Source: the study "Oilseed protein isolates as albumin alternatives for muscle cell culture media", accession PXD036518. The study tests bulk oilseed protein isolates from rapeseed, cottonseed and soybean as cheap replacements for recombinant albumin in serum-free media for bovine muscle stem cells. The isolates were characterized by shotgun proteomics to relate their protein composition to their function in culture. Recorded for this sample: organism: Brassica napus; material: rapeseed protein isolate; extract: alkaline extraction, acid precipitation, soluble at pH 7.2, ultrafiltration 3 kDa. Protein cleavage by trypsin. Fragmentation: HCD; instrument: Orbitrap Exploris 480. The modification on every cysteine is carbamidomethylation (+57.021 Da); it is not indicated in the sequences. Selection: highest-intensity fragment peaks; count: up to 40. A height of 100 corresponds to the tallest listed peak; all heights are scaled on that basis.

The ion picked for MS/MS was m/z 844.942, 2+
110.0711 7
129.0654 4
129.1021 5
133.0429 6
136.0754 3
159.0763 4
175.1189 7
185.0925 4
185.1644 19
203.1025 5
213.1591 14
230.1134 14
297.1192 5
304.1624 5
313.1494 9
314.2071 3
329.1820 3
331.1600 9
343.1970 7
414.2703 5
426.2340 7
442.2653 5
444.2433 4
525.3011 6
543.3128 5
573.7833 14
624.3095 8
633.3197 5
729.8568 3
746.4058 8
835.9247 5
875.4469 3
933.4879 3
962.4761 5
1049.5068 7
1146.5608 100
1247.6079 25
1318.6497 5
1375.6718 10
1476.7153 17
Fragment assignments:
  175.1189 y1+
  304.1624 y2+
  633.3197 y5+
  746.4058 y6+
  875.4469 y7+
  962.4761 y8+
  1049.5068 y9+
  1146.5608 y10+
  573.7833 y10++
  1247.6079 y11+
  624.3095 y11++
  1318.6497 y12+
  1375.6718 y13+
  1476.7153 y14+
  213.1591 b2+
  314.2071 b3+
  442.2653 b5+
  543.3128 b6+
  729.8568 y14-H2O++
  525.3011 b6-H2O+
  185.1644 a2+
  414.2703 a5+
  835.9247 prec-H2O++
  129.0654 int(GA)
  159.0763 int(TG)
  185.0925 int(PS)
  230.1134 int(TGA)
  329.1820 int(VTGA)
  331.1600 int(TGAT)
Possible peptides:
1. LVTGATPSSELTVEER (secure)
Modifications: none
Molecular formula: C71H121N19O28
Calculated mass: 1687.8628 Da
Cleavages seen: 12 of 15
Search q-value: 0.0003
Precursor neutral mass: 1687.869 Da